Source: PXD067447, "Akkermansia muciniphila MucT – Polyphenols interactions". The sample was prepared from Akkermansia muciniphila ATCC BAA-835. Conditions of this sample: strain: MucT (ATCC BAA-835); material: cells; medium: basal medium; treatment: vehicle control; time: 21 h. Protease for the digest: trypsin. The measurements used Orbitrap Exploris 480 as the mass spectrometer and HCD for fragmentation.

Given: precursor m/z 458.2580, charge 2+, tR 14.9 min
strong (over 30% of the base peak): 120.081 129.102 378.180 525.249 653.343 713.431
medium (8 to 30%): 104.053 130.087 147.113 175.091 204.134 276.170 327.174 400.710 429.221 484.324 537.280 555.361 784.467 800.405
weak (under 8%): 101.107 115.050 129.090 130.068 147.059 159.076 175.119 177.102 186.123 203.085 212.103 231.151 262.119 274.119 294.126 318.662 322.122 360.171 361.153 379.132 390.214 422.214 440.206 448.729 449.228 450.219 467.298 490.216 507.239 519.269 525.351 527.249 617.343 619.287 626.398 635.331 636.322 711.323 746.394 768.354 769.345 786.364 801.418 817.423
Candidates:
1. MASAAPVIR, secure
PTMs: none | Calculated monoisotopic mass: 914.5008 Da | Cleavages seen: 6 of 8 | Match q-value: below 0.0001 | Measured neutral mass: 914.501 Da | Order not shown by the fragments: P6-I8
Fragment ions: 104.053 imm(M); 175.091 a2; 175.119 y1; 203.085 b2; 262.119 a3; 361.153 b4; 467.298 y4-NH3; 484.324 y4; 555.361 y5; 626.398 y6; 713.431 y7; 784.467 y8